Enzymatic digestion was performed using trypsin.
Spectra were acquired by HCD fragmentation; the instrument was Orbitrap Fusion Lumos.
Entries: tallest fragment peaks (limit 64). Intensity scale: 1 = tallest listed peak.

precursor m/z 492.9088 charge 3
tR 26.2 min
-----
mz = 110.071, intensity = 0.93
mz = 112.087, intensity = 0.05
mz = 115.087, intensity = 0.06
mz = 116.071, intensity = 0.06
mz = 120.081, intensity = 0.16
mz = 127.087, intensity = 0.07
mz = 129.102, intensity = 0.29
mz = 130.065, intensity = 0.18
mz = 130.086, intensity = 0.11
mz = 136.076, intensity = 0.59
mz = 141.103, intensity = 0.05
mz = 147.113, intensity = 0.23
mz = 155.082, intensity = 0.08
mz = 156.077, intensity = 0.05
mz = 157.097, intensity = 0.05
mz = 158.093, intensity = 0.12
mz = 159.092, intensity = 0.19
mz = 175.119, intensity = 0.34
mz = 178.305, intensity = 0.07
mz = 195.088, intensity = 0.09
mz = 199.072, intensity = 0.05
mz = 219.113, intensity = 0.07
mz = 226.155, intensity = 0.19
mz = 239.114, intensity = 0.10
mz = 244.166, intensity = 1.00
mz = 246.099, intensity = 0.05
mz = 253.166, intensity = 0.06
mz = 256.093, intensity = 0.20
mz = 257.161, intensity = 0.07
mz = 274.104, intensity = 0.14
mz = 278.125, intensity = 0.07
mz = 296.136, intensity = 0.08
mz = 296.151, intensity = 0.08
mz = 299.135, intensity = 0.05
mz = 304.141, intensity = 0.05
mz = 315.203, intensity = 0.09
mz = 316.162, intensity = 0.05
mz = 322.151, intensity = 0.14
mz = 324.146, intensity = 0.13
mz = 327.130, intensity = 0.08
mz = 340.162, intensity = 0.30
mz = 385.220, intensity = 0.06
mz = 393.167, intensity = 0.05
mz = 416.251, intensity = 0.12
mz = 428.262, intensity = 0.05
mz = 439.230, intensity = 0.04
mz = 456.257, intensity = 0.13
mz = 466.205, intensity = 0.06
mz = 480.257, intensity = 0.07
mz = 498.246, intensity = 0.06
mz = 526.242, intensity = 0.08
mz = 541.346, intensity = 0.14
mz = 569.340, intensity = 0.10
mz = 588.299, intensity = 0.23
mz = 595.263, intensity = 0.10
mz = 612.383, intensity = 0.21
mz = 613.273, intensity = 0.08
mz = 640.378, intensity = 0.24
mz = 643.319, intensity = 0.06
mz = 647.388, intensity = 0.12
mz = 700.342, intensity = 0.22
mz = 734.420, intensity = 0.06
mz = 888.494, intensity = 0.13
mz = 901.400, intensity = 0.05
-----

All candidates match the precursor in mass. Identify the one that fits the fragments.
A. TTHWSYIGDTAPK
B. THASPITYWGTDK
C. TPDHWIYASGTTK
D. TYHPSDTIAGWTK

A

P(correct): 0.99
Explained peaks: [(110.07, "immonium H"), (129.10, "y1-H2O"), (130.09, "y1-NH3"), (136.08, "immonium Y"), (147.11, "y1"), (159.09, "immonium W"), (226.16, "y2-H2O"), (239.11, "internal TH"), (244.17, "y2"), (256.09, "internal GDT-H2O"), (274.10, "internal GDT"), (296.15, "internal HW-CO"), (315.20, "y3"), (322.15, "b3-H2O"), (324.15, "internal HW"), (340.16, "b3"), (416.25, "y4"), (498.25, "a4"), (526.24, "b4"), (588.30, "y6"), (595.26, "b5-H2O"), (613.27, "b5")]
Further peaks fit a co-eluting peptide: IRDAIAHGYFTGR, 3+, precursor 492.93. Ions: y1 175.12, b3 385.22, b4 456.26, y4 480.26, b5 569.34, b6 640.38, y5 643.32, y6 700.34